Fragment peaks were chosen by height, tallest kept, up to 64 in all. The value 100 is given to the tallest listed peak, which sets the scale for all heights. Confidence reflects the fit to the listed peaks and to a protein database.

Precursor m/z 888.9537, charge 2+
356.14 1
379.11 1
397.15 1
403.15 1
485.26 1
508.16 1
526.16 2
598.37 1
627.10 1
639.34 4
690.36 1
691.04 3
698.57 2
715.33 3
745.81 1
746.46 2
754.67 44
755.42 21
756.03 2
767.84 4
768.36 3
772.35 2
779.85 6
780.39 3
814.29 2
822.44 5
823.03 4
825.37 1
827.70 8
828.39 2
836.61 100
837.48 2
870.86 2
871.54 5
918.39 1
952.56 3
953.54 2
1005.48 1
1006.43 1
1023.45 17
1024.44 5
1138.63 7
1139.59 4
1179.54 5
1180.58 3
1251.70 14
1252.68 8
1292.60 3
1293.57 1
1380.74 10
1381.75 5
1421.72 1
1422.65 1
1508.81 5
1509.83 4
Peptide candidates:
#1 LELELRPTGEIEQYS 0.99
Molecular formula: C78H125N19O28 | Explained intensity: 74% | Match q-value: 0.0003 | From protein: Apolipoprotein B-100 (APOB, P04114) | Observed mass: 1775.893 Da | Termini: one end was not made by the enzyme | Stretches of unproven order: L1-E2, L3-E4, P7-T8
Assigned peaks: 836.61 is b14 2+; 754.67 is b6 or b13 2+; 1023.45 is y9; 1251.70 is b11; 1380.74 is b12; 1252.68 is b11 isotope; 1138.63 is b10; 1508.81 is b13; 1179.54 is y10; 1024.44 is y9 isotope; 1381.75 is b12 isotope; 767.84 is y13 2+; 1509.83 is b13 isotope; 1139.59 is b10 isotope; 639.34 is y5; 768.36 is y6; 1292.60 is y11; 1180.58 is y10 isotope; 952.56 is b8; 526.16 is y4; 953.54 is b8 isotope; 598.37 is b5; 397.15 is y3; 1293.57 is y11 isotope; 485.26 is b4; 1005.48 is y9-H2O

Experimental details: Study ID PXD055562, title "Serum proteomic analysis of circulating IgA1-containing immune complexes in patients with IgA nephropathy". The biological source of the sample is Homo sapiens. Digestion enzyme: trypsin. Spectrometer: LTQ Orbitrap Velos. The fragment scans are low resolution (about ±0.5 m/z).